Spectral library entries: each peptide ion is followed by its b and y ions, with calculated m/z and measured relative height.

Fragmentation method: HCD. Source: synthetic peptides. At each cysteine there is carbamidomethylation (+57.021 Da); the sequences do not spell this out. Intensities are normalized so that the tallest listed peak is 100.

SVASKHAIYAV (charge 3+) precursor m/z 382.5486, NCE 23
m/z 118.086 (100) "y1"
m/z 187.108 (61) "b2"
m/z 189.123 (23) "y2"
m/z 341.188 (15) "b7^2+"
m/z 352.187 (12) "y3"
m/z 397.730 (13) "b8^2+"
m/z 465.271 (37) "y4"
m/z 479.261 (28) "b9^2+"
m/z 480.269 (38) "y9^2+"
m/z 514.780 (37) "b10^2+"
m/z 681.368 (22) "b7"
m/z 794.452 (17) "b8"

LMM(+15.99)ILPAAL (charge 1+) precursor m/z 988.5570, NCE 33
m/z 132.102 (1) "y1"
m/z 203.139 (4) "y2"
m/z 245.132 (5) "b2"
m/z 274.176 (3) "y3"
m/z 371.229 (48) "y4"
m/z 392.167 (100) "b3"
m/z 484.313 (16) "y5"
m/z 505.251 (57) "b4"
m/z 618.335 (6) "b5"
m/z 715.388 (1) "b6"
m/z 786.425 (1) "b7"
m/z 857.462 (2) "b8"

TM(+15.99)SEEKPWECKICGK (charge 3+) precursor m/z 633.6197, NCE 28
m/z 147.113 (2) "y1"
m/z 204.134 (2) "y2"
m/z 249.090 (21) "b2"
m/z 336.122 (3) "b3"
m/z 364.165 (6) "y3"
m/z 383.191 (4) "y6^2+"
m/z 447.712 (1) "y7^2+"
m/z 465.165 (1) "b4"
m/z 477.249 (3) "y4"
m/z 503.221 (1) "b8^2+"
m/z 540.752 (1) "y8^2+"
m/z 567.742 (1) "b9^2+"
m/z 589.278 (10) "y9^2+"
m/z 605.344 (2) "y5"
m/z 653.326 (8) "y10^2+"
m/z 711.805 (1) "b11^2+"
m/z 717.847 (9) "y11^2+"
m/z 722.303 (1) "b6"
m/z 765.375 (6) "y6"
m/z 782.368 (9) "y12^2+"
m/z 825.884 (100) "y13^2+"
m/z 848.362 (1) "b13^2+"
m/z 876.873 (1) "b14^2+"
m/z 894.417 (3) "y7"
m/z 899.402 (5) "y14^2+"
m/z 1005.435 (1) "b8"
m/z 1080.496 (1) "y8"
m/z 1134.477 (2) "b9"
m/z 1177.549 (11) "y9"
m/z 1305.644 (1) "y10"

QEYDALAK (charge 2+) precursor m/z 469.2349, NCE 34
m/z 147.113 (66) "y1"
m/z 218.150 (100) "y2"
m/z 258.108 (7) "b2"
m/z 331.234 (31) "y3"
m/z 340.684 (8) "y6^2+"
m/z 402.271 (62) "y4"
m/z 421.172 (5) "b3"
m/z 517.298 (75) "y5"
m/z 607.236 (2) "b5"
m/z 680.361 (60) "y6"
m/z 809.404 (8) "y7"

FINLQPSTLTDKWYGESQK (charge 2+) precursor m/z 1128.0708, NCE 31
m/z 147.113 (4) "y1"
m/z 261.160 (28) "b2"
m/z 275.171 (3) "y2"
m/z 362.203 (10) "y3"
m/z 375.203 (100) "b3"
m/z 488.287 (26) "b4"
m/z 491.246 (2) "y4"
m/z 548.267 (14) "y5"
m/z 616.345 (9) "b5"
m/z 711.331 (13) "y6"
m/z 771.875 (1) "y13^2+"
m/z 820.402 (19) "y14^2+"
m/z 884.431 (3) "y15^2+"
m/z 897.410 (16) "y7"
m/z 901.478 (2) "b8"
m/z 940.973 (3) "y16^2+"
m/z 997.995 (5) "y17^2+"
m/z 1025.505 (14) "y8"
m/z 1140.532 (6) "y9"
m/z 1241.580 (9) "y10"
m/z 1354.664 (5) "y11"
m/z 1455.711 (3) "y12"
m/z 1542.743 (4) "y13"
m/z 1639.796 (72) "y14"
m/z 1767.855 (2) "y15"

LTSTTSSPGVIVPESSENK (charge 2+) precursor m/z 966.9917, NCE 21
m/z 678.330 (13) "b7"
m/z 790.358 (100) "y7"
m/z 859.926 (6) "y17^2+"
m/z 889.426 (22) "y8"
m/z 931.473 (10) "b10"
m/z 1002.510 (22) "y9"
m/z 1044.557 (7) "b11"
m/z 1143.626 (28) "b12"
m/z 1158.600 (7) "y11"
m/z 1255.653 (71) "y12"
m/z 1342.685 (16) "y13"
m/z 1429.717 (8) "y14"
m/z 1530.765 (9) "y15"

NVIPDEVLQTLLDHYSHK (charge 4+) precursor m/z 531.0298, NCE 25
m/z 147.113 (6) "y1"
m/z 214.119 (40) "b2"
m/z 327.203 (26) "b3"
m/z 424.255 (10) "b4"
m/z 452.242 (22) "y11^3+"
m/z 506.764 (7) "y8^2+"
m/z 557.288 (58) "y9^2+"
m/z 598.972 (59) "y15^3+"
m/z 621.317 (87) "y10^2+"
m/z 636.667 (30) "y16^3+"
m/z 668.325 (45) "b6"
m/z 677.859 (100) "y11^2+"
m/z 767.393 (53) "b7"
m/z 897.955 (11) "y15^2+"

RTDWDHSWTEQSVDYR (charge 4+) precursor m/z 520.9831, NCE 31
m/z 175.119 (13) "y1"
m/z 227.108 (1) "y3^2+"
m/z 276.642 (4) "y4^2+"
m/z 280.135 (1) "b4^2+"
m/z 320.158 (1) "y5^2+"
m/z 338.182 (100) "y2"
m/z 373.183 (9) "b3"
m/z 384.188 (1) "y6^2+"
m/z 406.178 (13) "b6^2+"
m/z 449.694 (22) "b7^2+"
m/z 453.209 (74) "y3"
m/z 508.223 (1) "y12^3+"
m/z 510.552 (2) "b12^3+"
m/z 542.733 (15) "b8^2+"
m/z 552.278 (24) "y4"
m/z 559.262 (2) "b4"
m/z 570.250 (4) "y13^3+"
m/z 593.257 (23) "b9^2+"
m/z 636.271 (2) "b15^3+"
m/z 639.310 (47) "y5"
m/z 657.779 (32) "b10^2+"
m/z 674.289 (14) "b5"
m/z 704.318 (2) "y11^2+"
m/z 721.808 (10) "b11^2+"
m/z 765.324 (4) "b12^2+"
m/z 767.368 (8) "y6"
m/z 811.348 (7) "b6"
m/z 898.380 (7) "b7"
m/z 1084.459 (2) "b8"
m/z 1185.507 (1) "b9"

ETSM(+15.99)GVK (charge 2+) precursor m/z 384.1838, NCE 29
m/z 147.113 (98) "y1"
m/z 231.098 (2) "b2"
m/z 246.181 (16) "y2"
m/z 269.139 (18) "y5^2+"
m/z 303.203 (99) "y3"
m/z 319.663 (10) "y6^2+"
m/z 450.238 (31) "y4"
m/z 537.270 (100) "y5"
m/z 638.318 (14) "y6"